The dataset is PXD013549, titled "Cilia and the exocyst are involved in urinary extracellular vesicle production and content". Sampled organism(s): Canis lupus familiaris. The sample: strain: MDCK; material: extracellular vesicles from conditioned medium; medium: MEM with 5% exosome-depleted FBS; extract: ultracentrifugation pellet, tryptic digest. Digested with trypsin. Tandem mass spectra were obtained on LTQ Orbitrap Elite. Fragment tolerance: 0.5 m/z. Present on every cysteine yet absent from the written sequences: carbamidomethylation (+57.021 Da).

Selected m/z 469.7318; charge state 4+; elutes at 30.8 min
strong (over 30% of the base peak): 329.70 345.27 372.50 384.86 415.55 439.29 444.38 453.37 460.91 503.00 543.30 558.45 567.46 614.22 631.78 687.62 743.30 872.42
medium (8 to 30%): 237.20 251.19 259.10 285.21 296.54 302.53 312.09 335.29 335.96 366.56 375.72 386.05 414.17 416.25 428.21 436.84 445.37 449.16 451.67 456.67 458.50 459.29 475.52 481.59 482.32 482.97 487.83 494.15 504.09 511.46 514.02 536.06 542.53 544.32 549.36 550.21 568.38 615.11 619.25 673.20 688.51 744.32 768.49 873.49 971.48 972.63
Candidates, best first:
  ARGEEAEEVHGAHSAVAR (0.99)
Elemental formula: C76H122N28O28
Precursor error: -0.1 ppm
Backbone bonds with an ion: 11 of 17
Annotated peaks: {"285.21": "b3", "345.27": "y3", "372.50": "b7^2", "384.86": "y8^2", "414.17": "b4", "416.25": "y4", "436.84": "b8^2", "453.37": "y9^2", "503.00": "y10^2", "543.30": "b5", "544.32": "b5 isotope", "567.46": "y11^2", "614.22": "b6", "631.78": "y12^2", "687.62": "b13^2", "743.30": "b7", "744.32": "b7 isotope", "768.49": "y8", "872.42": "b8", "873.49": "b8 isotope", "971.48": "b9", "972.63": "b9 isotope"}